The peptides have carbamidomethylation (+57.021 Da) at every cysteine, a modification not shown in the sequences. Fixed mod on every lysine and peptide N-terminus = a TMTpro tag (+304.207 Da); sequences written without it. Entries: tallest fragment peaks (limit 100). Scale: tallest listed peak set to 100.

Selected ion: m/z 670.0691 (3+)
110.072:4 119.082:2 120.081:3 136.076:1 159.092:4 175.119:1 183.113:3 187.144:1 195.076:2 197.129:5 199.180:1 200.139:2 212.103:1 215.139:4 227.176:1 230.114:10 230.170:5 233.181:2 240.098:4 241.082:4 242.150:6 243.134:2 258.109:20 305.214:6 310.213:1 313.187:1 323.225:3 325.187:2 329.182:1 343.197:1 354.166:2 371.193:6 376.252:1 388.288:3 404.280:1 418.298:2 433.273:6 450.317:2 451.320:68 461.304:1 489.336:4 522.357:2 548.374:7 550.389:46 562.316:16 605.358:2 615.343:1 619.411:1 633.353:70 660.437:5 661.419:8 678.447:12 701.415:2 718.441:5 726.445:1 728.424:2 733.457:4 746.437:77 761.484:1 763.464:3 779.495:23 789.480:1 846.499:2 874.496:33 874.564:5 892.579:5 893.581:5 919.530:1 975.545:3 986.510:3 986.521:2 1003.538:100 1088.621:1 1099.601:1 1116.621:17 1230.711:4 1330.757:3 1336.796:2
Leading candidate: QEALQEILTQVK (confidence 0.99)
Error: -0.3 ppm
Intensity explained: 87%
Cleavages seen: 11 of 11
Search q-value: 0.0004
Source protein: Xin actin-binding repeat-containing protein 1-like (LOC103065898, A0A9F5MTW9)
Protein positions: 2104-2115
Organism: Python bivittatus
Measured neutral mass: 2007.185 Da
Peak labels: 451.320 is y1, 550.389 is y2, 678.447 is y3, 779.495 is y4, 892.579 is y5, 433.273 is b1, 562.316 is b2, 633.353 is b3, 746.437 is b4, 874.496 is b5, 1003.538 is b6, 1116.621 is b7, 1330.757 is b9, 660.437 is y3-H2O, 661.419 is y3-NH3, 761.484 is y4-H2O, 874.564 is y5-H2O, 615.343 is b3-H2O, 728.424 is b4-H2O, 986.510 is b6-NH3, 1099.601 is b7-NH3, 605.358 is a3, 718.441 is a4, 846.499 is a5, 975.545 is a6, 1088.621 is a7, 187.144 is internal LT-CO, 197.129 is internal LT-H2O, 199.180 is internal IL-CO, 212.103 is internal TQ-H2O, 215.139 is internal LT, 227.176 is internal IL, 230.114 is internal TQ, 240.098 is internal QE-H2O, 242.150 is internal LQ, 243.134 is internal EI, 258.109 is internal QE, 313.187 is internal ALQ, 325.187 is internal LTQ-H2O, 329.182 is internal TQV, 343.197 is internal LTQ, 371.193 is internal LQE, 305.214 is cleaved tag

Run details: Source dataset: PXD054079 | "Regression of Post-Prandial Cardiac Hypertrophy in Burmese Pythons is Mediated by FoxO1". Source species: Python bivittatus. Conditions of this sample: material: heart ventricle tissue; mixed: pooled feeding timepoints (TMT multiplex). Peptides were generated by digestion with trypsin. Note that the instrument was Q Exactive HF-X. Charge deconvolution was applied to those fragments whose charge was readable.